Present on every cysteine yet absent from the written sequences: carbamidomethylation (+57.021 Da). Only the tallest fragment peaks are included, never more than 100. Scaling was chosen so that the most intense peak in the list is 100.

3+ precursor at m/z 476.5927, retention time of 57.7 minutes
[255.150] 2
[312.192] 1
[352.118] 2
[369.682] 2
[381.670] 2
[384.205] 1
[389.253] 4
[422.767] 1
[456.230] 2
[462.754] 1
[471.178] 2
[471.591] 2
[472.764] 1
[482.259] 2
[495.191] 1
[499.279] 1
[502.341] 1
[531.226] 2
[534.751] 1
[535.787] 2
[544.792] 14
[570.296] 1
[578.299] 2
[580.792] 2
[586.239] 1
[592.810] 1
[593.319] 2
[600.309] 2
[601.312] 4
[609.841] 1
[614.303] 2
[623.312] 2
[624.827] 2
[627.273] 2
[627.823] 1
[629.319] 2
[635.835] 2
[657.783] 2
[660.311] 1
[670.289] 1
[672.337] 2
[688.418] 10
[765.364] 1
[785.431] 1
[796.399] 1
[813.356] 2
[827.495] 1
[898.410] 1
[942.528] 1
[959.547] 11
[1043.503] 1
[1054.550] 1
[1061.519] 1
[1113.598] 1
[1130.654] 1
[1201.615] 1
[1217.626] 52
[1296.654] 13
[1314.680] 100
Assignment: LPEEDRWITLR
Certainty: 99%
Alternatives: none found
Mods: none; Monoisotopic mass: 1426.7569 Da; Matched intensity: 77%; Cleavages seen: 8 of 10; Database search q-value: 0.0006; Precursor neutral mass: 1426.756 Da; Specificity: one end was not made by the enzyme; Order not shown by the fragments: T9-R11
Annotated peaks: a3+ (312.192) | y3+ (389.253) | y6++ (422.767) | internal PEED (471.178) | y4+ (502.341) | y8-H2O++ (535.787) | y8++ (544.792) | y9-H2O++ (600.309) | internal PEEDR (627.273) | y5+ (688.418) | internal PEEDRW (813.356) | y6-NH3+ (827.495) | y7-NH3+ (942.528) | y7+ (959.547) | y9+ (1217.626) | y10-H2O+ (1296.654) | y10+ (1314.680)

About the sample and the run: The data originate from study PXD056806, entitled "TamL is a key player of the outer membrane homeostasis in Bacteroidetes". Species: Flavobacterium johnsoniae. Recorded for this sample: medium: CYE medium. Digest: trypsin. Measurements were performed with timsTOF Pro as the instrument.